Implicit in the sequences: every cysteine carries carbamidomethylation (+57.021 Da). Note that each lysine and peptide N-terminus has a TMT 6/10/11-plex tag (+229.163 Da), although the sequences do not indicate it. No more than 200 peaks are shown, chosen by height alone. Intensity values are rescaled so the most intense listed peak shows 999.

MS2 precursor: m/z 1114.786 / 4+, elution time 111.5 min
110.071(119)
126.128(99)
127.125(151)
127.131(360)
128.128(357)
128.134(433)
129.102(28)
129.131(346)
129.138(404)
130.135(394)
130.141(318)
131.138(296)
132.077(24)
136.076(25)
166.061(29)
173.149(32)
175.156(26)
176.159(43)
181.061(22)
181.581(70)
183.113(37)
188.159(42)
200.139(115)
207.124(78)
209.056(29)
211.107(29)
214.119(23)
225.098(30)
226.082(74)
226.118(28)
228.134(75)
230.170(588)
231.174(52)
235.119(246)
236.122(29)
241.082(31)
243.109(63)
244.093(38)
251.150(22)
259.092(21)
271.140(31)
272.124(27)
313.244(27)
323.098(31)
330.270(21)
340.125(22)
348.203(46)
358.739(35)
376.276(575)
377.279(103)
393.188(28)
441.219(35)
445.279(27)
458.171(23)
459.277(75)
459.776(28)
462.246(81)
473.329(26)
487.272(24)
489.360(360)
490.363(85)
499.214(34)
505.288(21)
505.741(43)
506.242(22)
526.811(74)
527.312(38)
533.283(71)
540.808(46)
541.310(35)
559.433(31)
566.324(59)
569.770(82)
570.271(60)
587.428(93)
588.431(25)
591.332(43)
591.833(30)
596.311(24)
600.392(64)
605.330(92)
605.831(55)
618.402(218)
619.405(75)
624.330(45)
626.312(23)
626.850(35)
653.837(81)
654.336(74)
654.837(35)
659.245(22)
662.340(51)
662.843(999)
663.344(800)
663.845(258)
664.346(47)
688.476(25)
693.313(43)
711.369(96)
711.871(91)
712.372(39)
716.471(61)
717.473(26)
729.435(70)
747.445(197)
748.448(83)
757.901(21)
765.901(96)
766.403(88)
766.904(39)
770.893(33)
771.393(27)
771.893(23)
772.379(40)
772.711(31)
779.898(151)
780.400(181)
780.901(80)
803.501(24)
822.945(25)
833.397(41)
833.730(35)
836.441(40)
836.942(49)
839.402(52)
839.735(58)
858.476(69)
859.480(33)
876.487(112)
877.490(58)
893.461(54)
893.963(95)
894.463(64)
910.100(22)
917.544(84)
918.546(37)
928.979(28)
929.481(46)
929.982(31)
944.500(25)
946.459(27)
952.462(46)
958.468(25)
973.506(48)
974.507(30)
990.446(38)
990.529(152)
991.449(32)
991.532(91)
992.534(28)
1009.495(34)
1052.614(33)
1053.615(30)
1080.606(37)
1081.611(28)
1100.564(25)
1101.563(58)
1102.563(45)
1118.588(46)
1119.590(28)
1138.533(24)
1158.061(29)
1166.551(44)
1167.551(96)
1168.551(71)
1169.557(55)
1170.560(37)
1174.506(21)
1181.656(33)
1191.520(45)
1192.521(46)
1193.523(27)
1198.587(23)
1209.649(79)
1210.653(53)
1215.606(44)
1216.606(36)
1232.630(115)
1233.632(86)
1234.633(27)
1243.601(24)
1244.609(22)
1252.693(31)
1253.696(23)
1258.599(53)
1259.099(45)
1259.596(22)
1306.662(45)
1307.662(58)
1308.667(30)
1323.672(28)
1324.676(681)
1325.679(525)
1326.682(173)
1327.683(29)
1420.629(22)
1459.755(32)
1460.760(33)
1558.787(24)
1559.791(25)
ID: KESNYEDPHLNACLSDS[+79.9663]NIDGVNINQNEEELK (prob. 60%); KESNYEDPHLNACLS[+79.9663]DSNIDGVNINQNEEELK (prob. 35%)
Source protein: Uncharacterized protein (PF3D7_0822900, Q8IB63)
Taxon: Plasmodium falciparum
Fragment matches for the first candidate: 662.843 = b7^2; 663.344 = b7^2 isotope; 1324.676 = b7; 230.170 = intact tag; 376.276 = y1; 1325.679 = b7 isotope; 128.134 = tag reporter; 129.138 = tag reporter; 130.135 = tag reporter; 489.360 = y2; 127.131 = tag reporter; 128.128 = tag reporter; 129.131 = tag reporter; 130.141 = tag reporter; 131.138 = tag reporter; 663.845 = b7^2 2nd isotope; 235.119 = internal-PH; 618.402 = y3; 747.445 = y4; 780.400 = b9^2 isotope; 1326.682 = b7 2nd isotope; 990.529 = y6; 127.125 = tag reporter; 779.898 = b9^2; 110.071 = imm(H); 200.139 = internal-LN-CO; 1232.630 = y8; 876.487 = y5; 377.279 = y1 isotope; 126.128 = tag reporter; 711.369 = b8^2; 893.963 = b11^2 isotope; 587.428 = b1; 605.330 = b6^2; 711.871 = b8^2 isotope; 991.532 = y6 isotope; 1233.632 = y8 isotope; 490.363 = y2 isotope; 917.544 = b4; 748.448 = y4 isotope; 462.246 = internal-PHLN; 653.837 = b7-H2O^2; 780.901 = b9^2 2nd isotope; 1209.649 = b6; 207.124 = internal-PH-CO; 619.405 = y3 isotope; 228.134 = internal-LN; 459.277 = b4^2; 226.082 = internal-NE-H2O; 654.336 = b7-H2O^2 isotope; 533.283 = internal-PHLNA; 729.435 = y4-H2O; 858.476 = y5-H2O; 600.392 = y3-H2O; 894.463 = b11^2 2nd isotope; 243.109 = internal-NQ; 716.471 = b2; 877.490 = y5 isotope; 1101.563 = y7-NH3; 1307.662 = b7-NH3; 605.831 = b6^2 isotope; 893.461 = b11^2; 1210.653 = b6 isotope; 231.174 = intact tag isotope; 836.942 = b10^2 isotope; 973.506 = y6-NH3; 664.346 = b7^2 3rd isotope; 1118.588 = y7; 929.481 = b12^2 isotope; 348.203 = internal-PHL; 540.808 = b5^2; 1306.662 = b7-H2O; 1102.563 = y7-NH3 isotope; 1215.606 = y8-NH3; 693.313 = internal-PHLNAC; 836.441 = b10^2; 712.372 = b8^2 2nd isotope; 244.093 = internal-NE; 918.546 = b4 isotope; 1080.606 = b5; 1216.606 = y8-NH3 isotope; 654.837 = b7-H2O^2 2nd isotope; 541.310 = b5^2 isotope; 358.739 = b2^2; 1181.656 = a6; 859.480 = y5-H2O isotope; 770.893 = b9-H2O^2; 1460.760 = y10 isotope; 1052.614 = a5; 1459.755 = y10; 929.982 = b12^2 2nd isotope; 241.082 = internal-EE-H2O; 271.140 = internal-GVN; 559.433 = a1; 1053.615 = a5 isotope; 1308.667 = b7-NH3 isotope; 974.507 = y6-NH3 isotope; 1327.683 = b7 3rd isotope; 1158.061 = b16-NH3^2; 236.122 = internal-PH isotope; 1081.611 = b5 isotope; 1119.590 = y7 isotope; 459.776 = b4^2 isotope; 928.979 = b12^2; 992.534 = y6 2nd isotope; 1234.633 = y8 2nd isotope; 771.393 = b9-H2O^2 isotope; 272.124 = internal-DGV; 717.473 = b2 isotope; 1559.791 = b9 isotope; 688.476 = a2; 588.431 = b1 isotope; 136.076 = imm(Y); 803.501 = b3; 1558.787 = b9; 771.893 = b9-H2O^2 2nd isotope; 214.119 = internal-VN; 251.150 = internal-HL; 259.092 = internal-EE

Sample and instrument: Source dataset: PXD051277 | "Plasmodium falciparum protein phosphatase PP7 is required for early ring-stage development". This one is from Plasmodium falciparum 3D7. Experimental condition: strain: 3D7 DiCre PP7-HA:loxP; material: schizonts (saponin-lysed parasite pellet); medium: RPMI 1640 with Albumax II in human erythrocytes; extract: SMOAC phosphopeptide enrichment, basic reversed-phase fractionation; tmt channels: vehicle (DMSO) vs rapamycin-induced PP7 disruption, 5 each; fraction: fraction 4. Enzymatic digestion was performed using trypsin. Instrument: Orbitrap Eclipse; fragmentation: HCD.